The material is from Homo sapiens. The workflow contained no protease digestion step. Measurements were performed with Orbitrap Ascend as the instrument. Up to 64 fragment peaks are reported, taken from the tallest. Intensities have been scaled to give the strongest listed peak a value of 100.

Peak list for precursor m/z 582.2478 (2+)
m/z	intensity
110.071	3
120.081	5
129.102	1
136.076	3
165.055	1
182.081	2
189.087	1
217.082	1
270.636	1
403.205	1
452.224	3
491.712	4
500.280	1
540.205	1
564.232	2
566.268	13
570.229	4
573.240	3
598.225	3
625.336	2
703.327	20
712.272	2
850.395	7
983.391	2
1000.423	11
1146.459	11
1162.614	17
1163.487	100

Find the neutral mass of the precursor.
1162.481 Da, from (m/z − 1.00728) × 2.

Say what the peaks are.
182.081: y1, 452.224: y3, 566.268: y4, 703.327: y5, 850.395: y6, 598.225: b5, 712.272: b6, 491.712: b8(2+), 570.229: a5, 573.240: p-H2O(2+), 1163.487: p, 110.071: immonium H, 120.081: immonium F, 136.076: immonium Y

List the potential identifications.
* (pyro)-QSDFHNNRY (99%)

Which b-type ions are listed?
b5, b6 and b8.

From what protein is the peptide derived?
Macrophage colony-stimulating factor 1 receptor (CSF1R, P07333), residues 249 to 257.